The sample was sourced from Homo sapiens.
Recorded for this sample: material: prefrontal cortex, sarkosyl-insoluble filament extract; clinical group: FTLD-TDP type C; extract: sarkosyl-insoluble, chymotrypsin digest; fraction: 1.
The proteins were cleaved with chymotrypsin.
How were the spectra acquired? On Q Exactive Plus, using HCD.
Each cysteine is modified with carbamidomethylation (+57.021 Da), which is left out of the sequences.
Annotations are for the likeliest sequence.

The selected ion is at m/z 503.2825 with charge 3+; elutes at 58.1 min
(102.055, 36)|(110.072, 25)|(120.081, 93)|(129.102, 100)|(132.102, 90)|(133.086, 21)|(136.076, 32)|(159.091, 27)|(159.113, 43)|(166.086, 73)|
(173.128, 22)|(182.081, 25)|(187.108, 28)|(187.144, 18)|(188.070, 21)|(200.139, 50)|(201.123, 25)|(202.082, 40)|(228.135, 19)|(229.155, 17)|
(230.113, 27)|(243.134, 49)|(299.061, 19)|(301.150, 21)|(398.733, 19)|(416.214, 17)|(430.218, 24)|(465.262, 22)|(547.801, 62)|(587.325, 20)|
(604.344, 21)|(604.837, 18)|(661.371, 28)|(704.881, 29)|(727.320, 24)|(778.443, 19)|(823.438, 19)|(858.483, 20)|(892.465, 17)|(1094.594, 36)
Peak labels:
y1 +F 166.086
y8 823.438
y11 +GTI 1094.594
y11++ 547.801
y12++ +L 604.344
y13++ +N 661.371
y14++ +S 704.881
b2 +VS 187.108
b3 +N 301.150
a2 159.113
F immonium 120.081
Proposed peptide: VSNLGTIARSGSKAF - 90%
Mods: none; Monoisotopic mass: 1506.8154 Da; Error: +6.8 ppm; Explained intensity: 34%; Bonds covered: 6 of 14; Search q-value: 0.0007; Protein's organism: Homo sapiens